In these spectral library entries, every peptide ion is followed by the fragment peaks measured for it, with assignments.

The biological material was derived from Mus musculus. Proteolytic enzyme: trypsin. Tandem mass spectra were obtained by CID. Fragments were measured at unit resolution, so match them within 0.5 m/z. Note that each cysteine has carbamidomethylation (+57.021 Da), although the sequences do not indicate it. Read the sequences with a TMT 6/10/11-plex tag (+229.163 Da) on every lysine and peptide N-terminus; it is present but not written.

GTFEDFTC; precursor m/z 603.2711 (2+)
(594.39 999) "parent-H2O^2+"
(1027.51 476) "b7"
(926.40 343) "b6"
(582.14 198)
(577.02 191)
(280.16 189) "y2"
(585.45 188)
(597.07 153)
(514.30 98)
(588.41 98)
(587.42 94)
(590.08 77)
(179.13 76) "y1"
(591.19 70)
(376.34 47)
(584.17 47)
(592.18 46)
(593.61 46)
(664.23 45) "b4"
(571.00 44)
(349.99 43)
(567.45 42)
(343.32 42)
(568.37 41)
(779.30 40) "b5"
(581.41 40)
(863.45 39)
(1009.37 38)
(927.48 37) "b6 iso1"
(427.13 35) "y3"
(555.39 33)
(458.30 30)
(542.15 30) "y4"
(561.40 27)
(578.79 26)
(554.69 25)
(515.93 25)
(523.12 25)
(586.55 25)
(490.13 25)
(669.35 24)
(572.09 24)
(754.99 23)
(548.30 23)
(693.79 22)
(350.76 22)
(463.66 21)
(562.47 21)
(630.31 21)
(683.19 21)
(674.83 21)
(716.51 21)
(654.45 20)
(505.14 20)
(644.91 20)
(678.64 20)
(551.62 20)
(666.71 19)
(573.09 19)
(748.11 19)
(665.88 19)
(753.01 19)
(583.16 18)
(596.04 18)
Conf.: 0.90